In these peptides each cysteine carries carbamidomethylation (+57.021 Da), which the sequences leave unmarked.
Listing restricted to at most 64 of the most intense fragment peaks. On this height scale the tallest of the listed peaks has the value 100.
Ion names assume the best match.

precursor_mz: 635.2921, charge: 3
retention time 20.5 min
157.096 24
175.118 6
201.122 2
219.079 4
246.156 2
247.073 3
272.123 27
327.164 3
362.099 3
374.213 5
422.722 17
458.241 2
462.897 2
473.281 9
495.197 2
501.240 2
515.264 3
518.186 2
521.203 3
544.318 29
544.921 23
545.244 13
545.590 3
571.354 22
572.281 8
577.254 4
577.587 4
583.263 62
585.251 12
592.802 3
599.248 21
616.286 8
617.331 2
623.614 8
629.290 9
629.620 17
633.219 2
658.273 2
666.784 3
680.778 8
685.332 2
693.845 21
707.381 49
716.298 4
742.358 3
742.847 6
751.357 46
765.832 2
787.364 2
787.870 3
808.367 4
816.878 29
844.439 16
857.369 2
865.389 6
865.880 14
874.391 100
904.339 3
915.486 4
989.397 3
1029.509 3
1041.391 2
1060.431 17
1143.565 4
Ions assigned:
- y1 +R, 175.118
- y2 +A, 246.156
- y3 +Q, 374.213
- y4 +V, 473.281
- y5 +A, 544.318
- y6 +Y, 707.381
- y7 +H, 844.439
- y7^2, 422.722
- y8^2 +A, 458.241
- y9 +N, 1029.509
- y9^2, 515.264
- y10 +N, 1143.565
- y10^2, 572.281
- y12^2 +DK, 693.845
- y13^2 +D, 751.357
- y14^2 +M, 816.878
- y14^3, 544.921
- y15^2 +D, 874.391
- y15^3, 583.263
- y16^3 +V, 616.286
- b2 +GV, 157.096
- b3 +D, 272.123
- b5 +MD, 518.186
- b6 +D, 633.219
- b9 +KNN, 989.397
- b9^2, 495.197
- b10 +A, 1060.431
- b11^2 +H, 599.248
- b12^2 +Y, 680.778
- b13^2 +A, 716.298
- b14^2 +V, 765.832
- y12-NH3^2, 685.332
- y13-H2O^2, 742.358
- y13-NH3^2, 742.847
- y14-NH3^2, 808.367
- y15-NH3^2, 865.880
- precursor-H2O^3, 629.290
- precursor-NH3^3, 629.620
- internal-DM-CO, 219.079
- internal-DM, 247.073
- internal-DMD, 362.099
Possible peptides:
* GVDMDDKNNAHYAVQAR	firm, 99%
Formula: C78H122N26O28S
Explained intensity: 85%
Bonds covered: 16 of 16
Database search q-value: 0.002
Species: Mus musculus
Cleavage: one end was not made by the enzyme
Order not fixed by the main ion series: none

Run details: Taxon: Mus musculus. Recorded for this sample: strain: C57BL/6N; extract: nuclear lysate immunoprecipitation. Proteolytic enzyme: trypsin. Acquisition details: instrument Orbitrap Exploris 480, fragmentation HCD.